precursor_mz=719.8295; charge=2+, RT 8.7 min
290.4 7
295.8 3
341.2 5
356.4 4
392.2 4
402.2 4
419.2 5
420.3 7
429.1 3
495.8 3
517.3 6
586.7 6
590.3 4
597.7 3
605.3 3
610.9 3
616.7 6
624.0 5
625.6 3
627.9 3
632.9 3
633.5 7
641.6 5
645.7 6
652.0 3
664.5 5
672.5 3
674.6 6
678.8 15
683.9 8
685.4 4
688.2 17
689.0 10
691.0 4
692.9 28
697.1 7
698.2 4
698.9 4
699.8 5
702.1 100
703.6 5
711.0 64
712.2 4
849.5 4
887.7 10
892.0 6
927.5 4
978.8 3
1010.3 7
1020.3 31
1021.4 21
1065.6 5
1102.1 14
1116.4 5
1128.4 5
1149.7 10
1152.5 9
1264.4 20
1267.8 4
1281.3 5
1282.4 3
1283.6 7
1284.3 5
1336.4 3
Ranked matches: {"[+229.1629]-GSSEESVDEDR": "99%"}
Modifications: a TMT 6/10/11-plex tag on the N-terminus; Molecular formula: C53[13C]4H92N15[15N]O27; Monoisotopic mass: 1437.6422 Da; Mass error: +1.5 ppm; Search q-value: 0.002; Protein: Ankyrin-2 (Ank2, Q8C8R3); Position in protein: 1698-1708; Order not shown by the fragments: S3-E4, E5-S6, V7-D8
What each peak is:
y2	290.4
b2-H2O	356.4
y3-NH3	402.2
y3	419.2
y4-NH3	517.3
b4	590.3
y5	633.5
parent-H2O++	711.0
y7	849.5
b7-H2O	887.7
b8	1020.3
b8 isotope	1021.4
y9	1065.6
b9	1149.7
y10	1152.5
b10	1264.4

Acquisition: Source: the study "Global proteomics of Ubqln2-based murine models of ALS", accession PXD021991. Species in the dataset: Homo sapiens and Mus musculus. The study asks how loss or mutation of the proteasome shuttle UBQLN2, linked to familial ALS/FTD, changes the proteome of mouse neural tissue. This dataset is one TMT10-plex of hippocampus from Ubqln2 knockout and wild-type littermate male mice. It was split into 12 high-pH reversed-phase fractions, each analysed by SPS-MS3. Sample details: material: hippocampus; tmt channels: Ubqln2 knockout and wild type littermates mixed; method: TMT10-plex SPS-MS3, Orbitrap Fusion; fraction: 3. The protease here was trypsin. The technique used to fragment the peptides was CID. Fragments were measured at unit resolution, so match them within 0.5 m/z.